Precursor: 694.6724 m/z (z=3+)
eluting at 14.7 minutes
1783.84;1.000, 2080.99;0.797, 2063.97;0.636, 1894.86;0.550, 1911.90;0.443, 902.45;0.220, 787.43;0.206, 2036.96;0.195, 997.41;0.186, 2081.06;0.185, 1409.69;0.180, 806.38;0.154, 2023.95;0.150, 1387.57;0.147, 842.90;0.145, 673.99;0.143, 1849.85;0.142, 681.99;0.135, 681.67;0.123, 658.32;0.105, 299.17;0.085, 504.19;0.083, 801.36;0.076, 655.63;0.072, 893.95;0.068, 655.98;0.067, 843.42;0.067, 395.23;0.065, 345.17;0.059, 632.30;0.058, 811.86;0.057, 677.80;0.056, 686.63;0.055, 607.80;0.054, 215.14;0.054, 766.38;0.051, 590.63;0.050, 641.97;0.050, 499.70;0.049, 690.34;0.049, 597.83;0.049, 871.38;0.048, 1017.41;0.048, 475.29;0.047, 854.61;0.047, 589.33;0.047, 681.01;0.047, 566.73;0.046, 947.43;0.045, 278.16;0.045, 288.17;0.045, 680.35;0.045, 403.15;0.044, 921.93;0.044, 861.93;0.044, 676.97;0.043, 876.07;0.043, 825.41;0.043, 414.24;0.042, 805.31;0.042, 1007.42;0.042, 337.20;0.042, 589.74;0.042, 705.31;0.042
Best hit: (+57.02)-LQTASDESYKDPTNIQSK, 0.35
Peak assignments:
- 299.17: b2
- 345.17: y3-NH3
- 403.15: int(ASDE)
- 475.29: y4
- 589.33: y5
- 787.43: y7
- 806.38: y14++
- 871.38: b8-H2O
- 902.45: y8
- 947.43: y17-H2O++
- 1409.69: y12
- 1783.84: y16
- 1894.86: y17-NH3
- 1911.90: y17

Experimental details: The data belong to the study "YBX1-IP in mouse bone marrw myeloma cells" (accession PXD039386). Organism: Mus musculus. Proteins interacting with YBX1 were immunoprecipitated from total lysate of mouse bone marrow myeloma cells using a YBX1 antibody and identified by mass spectrometry. Experimental condition: material: bone marrow myeloma cells; treatment: immunoprecipitation with anti-YBX1 antibody; extract: YBX1 immunoprecipitate, in-gel trypsin digest. The digestion used trypsin. The spectra come from Q Exactive HF, and fragmentation was by CID.